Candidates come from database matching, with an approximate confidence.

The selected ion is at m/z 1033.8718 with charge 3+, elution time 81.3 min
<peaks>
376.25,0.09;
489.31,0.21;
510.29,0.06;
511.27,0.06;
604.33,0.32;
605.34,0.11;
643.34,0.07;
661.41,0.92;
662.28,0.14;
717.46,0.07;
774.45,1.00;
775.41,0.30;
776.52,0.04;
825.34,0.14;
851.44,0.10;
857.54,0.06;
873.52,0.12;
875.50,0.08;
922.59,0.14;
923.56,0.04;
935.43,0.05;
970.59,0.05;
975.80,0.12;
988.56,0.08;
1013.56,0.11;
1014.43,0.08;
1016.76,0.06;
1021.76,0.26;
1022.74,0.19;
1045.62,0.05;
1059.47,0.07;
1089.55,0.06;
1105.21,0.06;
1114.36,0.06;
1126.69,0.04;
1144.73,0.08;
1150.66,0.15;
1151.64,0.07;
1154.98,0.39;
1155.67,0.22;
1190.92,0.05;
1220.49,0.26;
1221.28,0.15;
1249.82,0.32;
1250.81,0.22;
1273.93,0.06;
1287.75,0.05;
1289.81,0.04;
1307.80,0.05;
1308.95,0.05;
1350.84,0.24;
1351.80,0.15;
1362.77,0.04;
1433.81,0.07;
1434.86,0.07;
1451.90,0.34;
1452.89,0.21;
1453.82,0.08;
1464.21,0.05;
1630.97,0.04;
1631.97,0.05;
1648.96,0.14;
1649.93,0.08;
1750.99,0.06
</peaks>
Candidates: {"PGLLEPLMAVEVTTPEDYLGTVIGDLNSR": "possible", "PGLLEPLMAVEVTTPEDYLGTVIGDINSR": "possible"}
The sequence fits with Ile and with Leu.
Measured neutral mass: 3098.594 Da
Ions assigned, assuming the first: 774.45 is y7, 661.41 is y6, 1154.98 is b22-18(2+), 1451.90 is b14, 1249.82 is b12, 604.33 is y5, 775.41 is y7 M+1, 1220.49 is b23(2+), 1021.76 is b10, 1350.84 is b13, 1250.81 is b12 M+1, 1452.89 is b14 M+1, 489.31 is y4, 1022.74 is b10 M+1, 1351.80 is b13 M+1, 1150.66 is b11, 922.59 is b9, 662.28 is y6 M+1, 825.34 is y15(2+), 1648.96 is y15, 873.52 is y8, 975.80 is y18(2+), 605.34 is y5 M+1, 1013.56 is y10-18, 851.44 is b8, 376.25 is y3, 1014.43 is y10-18 M+1, 1649.93 is y15 M+1, 875.50 is y16(2+), 1144.73 is y11, 1433.81 is b14-18, 643.34 is y6-18, 1151.64 is b11 M+1, 717.46 is b14-18(2+), 1434.86 is b14-18 M+1, 1105.21 is b21-18(2+), 1114.36 is b21(2+), 510.29 is b5, 1089.55 is y20(2+), 1190.92 is y22(2+), 1307.80 is y12, 1308.95 is y12 M+1, 1362.77 is b26(2+), 923.56 is b9 M+1, 1126.69 is y11-18, 1630.97 is y15-18, 1289.81 is y12-18

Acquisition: In terms of species, the sample is from Cutibacterium granulosum DSM 20700. Proteins were subjected to digestion with trypsin. Peptides were fragmented with CID and the spectra were recorded on Orbitrap Fusion Lumos. Fragment m/z values are accurate only to about 0.5.